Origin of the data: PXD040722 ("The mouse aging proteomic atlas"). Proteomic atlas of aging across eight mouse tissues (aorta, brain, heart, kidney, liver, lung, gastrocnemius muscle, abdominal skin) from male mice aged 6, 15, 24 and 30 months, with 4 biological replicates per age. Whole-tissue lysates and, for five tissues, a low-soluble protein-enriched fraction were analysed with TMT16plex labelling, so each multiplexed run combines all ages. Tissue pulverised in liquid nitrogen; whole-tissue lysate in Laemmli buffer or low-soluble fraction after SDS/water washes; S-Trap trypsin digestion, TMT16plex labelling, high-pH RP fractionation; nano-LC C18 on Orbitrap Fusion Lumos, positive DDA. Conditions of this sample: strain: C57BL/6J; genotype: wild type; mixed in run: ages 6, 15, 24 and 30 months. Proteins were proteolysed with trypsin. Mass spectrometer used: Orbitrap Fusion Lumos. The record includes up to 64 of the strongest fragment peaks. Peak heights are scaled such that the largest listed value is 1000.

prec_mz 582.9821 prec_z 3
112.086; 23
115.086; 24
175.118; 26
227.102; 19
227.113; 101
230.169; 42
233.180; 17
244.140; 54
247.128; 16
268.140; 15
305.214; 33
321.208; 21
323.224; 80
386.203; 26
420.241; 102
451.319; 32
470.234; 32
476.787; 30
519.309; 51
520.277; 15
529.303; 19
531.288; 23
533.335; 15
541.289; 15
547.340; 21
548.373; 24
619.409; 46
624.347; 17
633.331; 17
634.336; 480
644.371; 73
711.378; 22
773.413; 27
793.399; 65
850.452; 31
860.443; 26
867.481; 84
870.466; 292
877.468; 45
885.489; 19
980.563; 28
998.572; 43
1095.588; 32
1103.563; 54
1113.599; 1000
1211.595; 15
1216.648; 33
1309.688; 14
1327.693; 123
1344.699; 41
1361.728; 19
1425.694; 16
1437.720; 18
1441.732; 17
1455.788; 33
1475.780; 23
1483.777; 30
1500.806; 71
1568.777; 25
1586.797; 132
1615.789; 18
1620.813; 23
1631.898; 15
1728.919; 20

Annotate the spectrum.
imm R-NH3 112.086
internal PE 227.102
internal SR 244.140
y2 247.128
whole tag 305.214
y3-NH3 386.203
b1 420.241
internal SRPE 470.234
b2 519.309
y4 531.288
internal PEIQR 624.347
b3 634.336
y5 644.371
y6 773.413
b5-NH3 860.443
y7 870.466
b5 877.468
y9-H2O 1095.588
b7 1103.563
y9 1113.599
y10-NH3 1211.595
b8 1216.648
y11-H2O 1309.688
y11 1327.693
b9 1344.699
b10-NH3 1483.777
b10 1500.806

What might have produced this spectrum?
[TMTpro]-DVDSRPEIQRLD
How sure: almost certain, 99%
Next best: none in contention

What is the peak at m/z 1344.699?
m/z 1344.699 is identified as b9, representing the first 9 residues (DVDSRPEIQ), charge 1+.

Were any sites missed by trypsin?
1 found, after R10.

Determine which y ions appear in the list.
y2, y4, y5, y6, y7, y9 and y11.